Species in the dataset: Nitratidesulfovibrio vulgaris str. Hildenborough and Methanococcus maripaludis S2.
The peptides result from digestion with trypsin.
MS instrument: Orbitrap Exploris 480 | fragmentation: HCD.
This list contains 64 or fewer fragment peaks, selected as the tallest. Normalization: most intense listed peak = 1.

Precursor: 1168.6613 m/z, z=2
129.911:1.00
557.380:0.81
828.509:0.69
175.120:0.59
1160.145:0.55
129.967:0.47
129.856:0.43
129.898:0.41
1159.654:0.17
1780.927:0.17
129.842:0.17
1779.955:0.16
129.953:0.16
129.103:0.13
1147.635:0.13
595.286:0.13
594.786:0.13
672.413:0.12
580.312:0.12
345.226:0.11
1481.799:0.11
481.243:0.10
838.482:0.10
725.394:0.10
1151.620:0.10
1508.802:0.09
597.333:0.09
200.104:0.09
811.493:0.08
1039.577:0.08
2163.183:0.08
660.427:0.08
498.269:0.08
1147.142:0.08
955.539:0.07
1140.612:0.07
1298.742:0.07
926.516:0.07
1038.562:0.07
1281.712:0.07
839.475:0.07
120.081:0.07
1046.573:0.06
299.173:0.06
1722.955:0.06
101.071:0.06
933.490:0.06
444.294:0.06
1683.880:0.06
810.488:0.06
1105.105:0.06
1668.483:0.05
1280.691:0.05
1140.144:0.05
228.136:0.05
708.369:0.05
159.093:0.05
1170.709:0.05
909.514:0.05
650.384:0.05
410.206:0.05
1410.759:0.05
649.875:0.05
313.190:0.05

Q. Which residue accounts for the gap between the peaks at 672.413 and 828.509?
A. A residue mass of 156.101, that of arginine (R), matches the observed gap of 156.096.

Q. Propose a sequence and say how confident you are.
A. GAALNAVQIAEELIDRDLVAVR, probability 0.99

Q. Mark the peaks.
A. 101.071 a2 | 175.120 y1 | 200.104 b3 | 228.136 internal-LN | 299.173 internal-ALN | 313.190 b4 | 345.226 y3 | 410.206 b5-NH3 | 444.294 y4 | 481.243 b6-NH3 | 498.269 b6 | 557.380 y5 | 580.312 b7-NH3 | 597.333 b7 | 649.875 y11++ | 672.413 y6 | 708.369 b8-NH3 | 725.394 b8 | 810.488 a9 | 828.509 y7 | 838.482 b9 | 909.514 b10 | 926.516 y8-NH3 | 955.539 y17++ | 1038.562 b11 | 1140.144 y21++ | 1159.654 p-H2O++ | 1160.145 p-NH3++ | 1280.691 b13 | 1281.712 y11-NH3 | 1298.742 y11 | 1410.759 y12-NH3 | 1481.799 y13-NH3 | 1508.802 b15 | 1722.955 y15-NH3